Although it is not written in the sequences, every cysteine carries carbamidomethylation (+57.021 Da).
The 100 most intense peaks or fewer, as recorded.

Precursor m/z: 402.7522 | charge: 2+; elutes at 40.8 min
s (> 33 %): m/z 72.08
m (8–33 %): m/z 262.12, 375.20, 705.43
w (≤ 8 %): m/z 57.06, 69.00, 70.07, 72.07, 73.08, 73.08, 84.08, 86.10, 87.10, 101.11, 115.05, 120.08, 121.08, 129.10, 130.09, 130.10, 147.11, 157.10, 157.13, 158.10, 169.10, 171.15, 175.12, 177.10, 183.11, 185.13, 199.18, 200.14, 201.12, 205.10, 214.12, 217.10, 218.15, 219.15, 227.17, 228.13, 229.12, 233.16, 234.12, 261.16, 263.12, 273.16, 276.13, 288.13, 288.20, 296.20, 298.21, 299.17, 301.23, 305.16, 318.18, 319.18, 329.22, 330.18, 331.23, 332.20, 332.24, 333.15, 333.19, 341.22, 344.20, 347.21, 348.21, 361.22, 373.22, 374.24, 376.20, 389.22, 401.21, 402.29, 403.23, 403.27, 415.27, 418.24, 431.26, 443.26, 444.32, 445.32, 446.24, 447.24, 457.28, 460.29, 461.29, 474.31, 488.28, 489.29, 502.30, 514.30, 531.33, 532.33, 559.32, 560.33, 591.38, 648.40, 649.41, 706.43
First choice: VGGFLLAK, probability 0.99
Elemental formula: C39H65N9O9
Monoisotopic mass: 803.4905 Da
Source protein: Phosphoglycerate kinase (PGK1, Q9M7P7)
Position in protein: 210-217
Protein's organism: Phaeodactylum tricornutum
Ion assignments: immonium V 72.08, immonium V M+1 73.08, immonium K-NH3 84.08, immonium L/I 86.10, immonium L/I M+1 87.10, immonium K 101.11, int GG 115.05, immonium F 120.08, immonium F M+1 121.08, a2 129.10, y1-NH3 130.09, a2 M+1 130.10, y1 147.11, b2 157.10, int LA-CO 157.13, b2 M+1 158.10, int GF-CO 177.10, int LA 185.13, int LL-CO 199.18, y2-H2O 200.14, y2-NH3 201.12, int GF 205.10, b3 214.12, y2 218.15, y2 M+1 219.15, int LL 227.17, int FL-CO 233.16, int FL 261.16, int GGF 262.12, int GGF M+1 263.12, y5++ 296.20, int LLA 298.21, int GFL 318.18, int GFL M+1 319.18, y3 331.23, y3 M+1 332.24, int FLL 374.24, int GGFL 375.20, int GGFL M+1 376.20, int GFLL 431.26, y4 444.32, y4 M+1 445.32, y5 591.38, y6 648.40, y6 M+1 649.41, y7 705.43, y7 M+1 706.43

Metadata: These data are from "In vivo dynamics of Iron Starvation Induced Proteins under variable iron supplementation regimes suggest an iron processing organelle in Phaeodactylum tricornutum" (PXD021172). Sample source (organism): Phaeodactylum tricornutum. Experimental condition: material: cells. Cleavage enzyme: trypsin. The measurements were made on Q Exactive Plus.